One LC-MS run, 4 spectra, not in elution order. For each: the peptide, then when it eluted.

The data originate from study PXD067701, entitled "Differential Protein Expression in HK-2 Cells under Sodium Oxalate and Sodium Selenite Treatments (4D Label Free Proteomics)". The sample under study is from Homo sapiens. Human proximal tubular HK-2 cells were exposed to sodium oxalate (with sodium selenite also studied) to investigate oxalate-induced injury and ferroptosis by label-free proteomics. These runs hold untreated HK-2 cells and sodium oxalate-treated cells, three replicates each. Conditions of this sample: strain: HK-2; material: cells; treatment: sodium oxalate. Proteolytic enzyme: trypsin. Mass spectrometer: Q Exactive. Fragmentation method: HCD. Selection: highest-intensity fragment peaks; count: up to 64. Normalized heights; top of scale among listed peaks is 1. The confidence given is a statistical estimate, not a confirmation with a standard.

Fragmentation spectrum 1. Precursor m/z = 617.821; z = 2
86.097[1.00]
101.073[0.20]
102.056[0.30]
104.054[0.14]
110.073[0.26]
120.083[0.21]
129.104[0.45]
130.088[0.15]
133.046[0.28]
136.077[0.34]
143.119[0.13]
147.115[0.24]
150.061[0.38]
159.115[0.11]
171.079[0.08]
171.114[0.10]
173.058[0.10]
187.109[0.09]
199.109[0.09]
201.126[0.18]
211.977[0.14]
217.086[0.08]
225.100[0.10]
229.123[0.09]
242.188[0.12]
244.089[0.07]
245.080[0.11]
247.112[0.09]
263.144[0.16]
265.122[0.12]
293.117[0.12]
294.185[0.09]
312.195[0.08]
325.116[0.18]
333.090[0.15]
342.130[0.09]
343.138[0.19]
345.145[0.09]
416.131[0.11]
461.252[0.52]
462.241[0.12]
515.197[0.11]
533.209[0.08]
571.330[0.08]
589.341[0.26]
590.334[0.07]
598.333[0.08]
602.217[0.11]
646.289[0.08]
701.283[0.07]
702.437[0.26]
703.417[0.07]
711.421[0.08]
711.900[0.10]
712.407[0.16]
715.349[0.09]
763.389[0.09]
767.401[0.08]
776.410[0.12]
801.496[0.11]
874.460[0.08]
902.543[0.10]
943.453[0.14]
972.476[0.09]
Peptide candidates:
  GDC[Carbamidomethyl]TVLKPTLM - very high, 99%
What each peak is:
  150.061 y1
  263.144 y2
  461.252 y4
  589.341 y5
  702.437 y6
  801.496 y7
  902.543 y8
  173.058 b2
  333.090 b3
  533.209 b5
  646.289 b6
  972.476 b9
  571.330 y5-H2O
  416.131 b4-H2O
  515.197 b5-H2O
  294.185 internal PTL-H2O
  312.195 internal PTL
  86.097 imm(L/I)
  104.054 imm(M)
Elution time: 50.5 minutes

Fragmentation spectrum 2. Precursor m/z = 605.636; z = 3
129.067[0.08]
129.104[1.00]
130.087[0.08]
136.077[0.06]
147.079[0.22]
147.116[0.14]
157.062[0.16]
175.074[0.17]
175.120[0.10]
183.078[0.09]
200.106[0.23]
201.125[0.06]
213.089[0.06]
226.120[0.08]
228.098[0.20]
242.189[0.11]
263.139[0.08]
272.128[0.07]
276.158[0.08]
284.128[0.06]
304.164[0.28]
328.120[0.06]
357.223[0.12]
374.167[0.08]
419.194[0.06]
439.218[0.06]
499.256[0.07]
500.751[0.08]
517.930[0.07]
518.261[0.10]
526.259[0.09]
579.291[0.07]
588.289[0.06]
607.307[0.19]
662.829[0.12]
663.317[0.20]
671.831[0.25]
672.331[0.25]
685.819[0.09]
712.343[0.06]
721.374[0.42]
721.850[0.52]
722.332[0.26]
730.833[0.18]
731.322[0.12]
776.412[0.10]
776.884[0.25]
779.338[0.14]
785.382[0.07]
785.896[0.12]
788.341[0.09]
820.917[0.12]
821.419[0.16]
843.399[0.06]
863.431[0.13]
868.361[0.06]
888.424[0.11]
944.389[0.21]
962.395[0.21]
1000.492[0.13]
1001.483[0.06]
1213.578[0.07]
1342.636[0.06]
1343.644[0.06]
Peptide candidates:
  SSAQVEGGVHSLHSYEK - very high, 99%
What each peak is:
  147.116 y1
  276.158 y2
  439.218 y3
  526.259 y4
  663.317 y5
  776.412 y6
  863.431 y7
  1000.492 y8
  500.751 y8++
  1213.578 y11
  607.307 y11++
  1342.636 y12
  671.831 y12++
  721.374 y13++
  785.382 y14++
  820.917 y15++
  175.074 b2
  374.167 b4
  129.104 y1-H2O
  130.087 y1-NH3
  662.829 y12-H2O++
  712.343 y13-H2O++
  776.884 y14-NH3++
  157.062 b2-H2O
  228.098 b3-H2O
  147.079 a2
  136.077 imm(Y)
  672.331 y12++ M+1
  821.419 y15++ M+1
  1343.644 y12 M+1
Elution time: 16.9 minutes

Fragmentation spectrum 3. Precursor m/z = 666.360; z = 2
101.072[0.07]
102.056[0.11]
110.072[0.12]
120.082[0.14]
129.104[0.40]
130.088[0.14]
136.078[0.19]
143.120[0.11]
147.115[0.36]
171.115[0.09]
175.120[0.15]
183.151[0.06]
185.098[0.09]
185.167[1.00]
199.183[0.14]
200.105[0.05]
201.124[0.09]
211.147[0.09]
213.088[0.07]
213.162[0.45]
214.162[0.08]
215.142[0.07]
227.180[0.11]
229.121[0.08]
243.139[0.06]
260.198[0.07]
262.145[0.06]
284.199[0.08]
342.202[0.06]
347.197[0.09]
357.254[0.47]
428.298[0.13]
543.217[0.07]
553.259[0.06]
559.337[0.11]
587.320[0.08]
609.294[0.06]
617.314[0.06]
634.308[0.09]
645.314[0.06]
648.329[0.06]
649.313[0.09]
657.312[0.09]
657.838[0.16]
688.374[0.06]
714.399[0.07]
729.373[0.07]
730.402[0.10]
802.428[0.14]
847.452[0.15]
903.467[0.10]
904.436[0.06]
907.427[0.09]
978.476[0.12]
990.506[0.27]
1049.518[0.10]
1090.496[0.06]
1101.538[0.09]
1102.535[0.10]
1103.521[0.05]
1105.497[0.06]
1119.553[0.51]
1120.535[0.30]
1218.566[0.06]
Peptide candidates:
  LVESTNEMAPLK - very high, 99%
What each peak is:
  147.115 y1
  260.198 y2
  357.254 y3
  428.298 y4
  559.337 y5
  688.374 y6
  802.428 y7
  903.467 y8
  990.506 y9
  1119.553 y10
  213.162 b2
  342.202 b3
  904.436 b8
  129.104 y1-H2O
  130.088 y1-NH3
  1101.538 y10-H2O
  1102.535 y10-NH3
  185.167 a2
  657.838 prec-NH3++
  183.151 internal PL-CO
  201.124 internal VE-CO
  211.147 internal PL
  229.121 internal VE
  102.056 imm(E)
Elution time: 27.4 minutes

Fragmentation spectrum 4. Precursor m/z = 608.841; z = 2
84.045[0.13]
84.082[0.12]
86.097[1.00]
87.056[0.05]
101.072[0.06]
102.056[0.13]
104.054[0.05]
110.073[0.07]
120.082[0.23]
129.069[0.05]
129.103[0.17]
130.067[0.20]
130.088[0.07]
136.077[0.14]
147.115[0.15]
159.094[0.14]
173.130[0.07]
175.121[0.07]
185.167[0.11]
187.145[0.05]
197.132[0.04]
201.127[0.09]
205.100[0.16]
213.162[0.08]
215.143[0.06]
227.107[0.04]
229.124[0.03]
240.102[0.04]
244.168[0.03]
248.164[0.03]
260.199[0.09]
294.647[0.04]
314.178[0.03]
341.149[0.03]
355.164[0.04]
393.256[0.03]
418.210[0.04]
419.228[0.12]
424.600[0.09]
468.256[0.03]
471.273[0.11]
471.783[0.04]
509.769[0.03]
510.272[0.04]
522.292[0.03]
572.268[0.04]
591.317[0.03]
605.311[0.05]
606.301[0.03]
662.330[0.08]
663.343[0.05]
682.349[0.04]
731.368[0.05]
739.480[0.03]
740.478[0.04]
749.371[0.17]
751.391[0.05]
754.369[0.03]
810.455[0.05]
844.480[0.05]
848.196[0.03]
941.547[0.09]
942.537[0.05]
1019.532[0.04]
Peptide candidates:
  FGAPEQLVDLK - very high, 99%
What each peak is:
  147.115 y1
  260.199 y2
  844.480 y7
  941.547 y8
  471.273 y8++
  205.100 b2
  129.103 y1-H2O
  130.088 y1-NH3
  355.164 internal PEQ
  682.349 internal PEQLVD
  84.045 imm(E-H2O)
  84.082 imm(K-NH3)
  86.097 imm(L/I)
  101.072 imm(Q)
  102.056 imm(E)
  120.082 imm(F)
Elution time: 62.0 minutes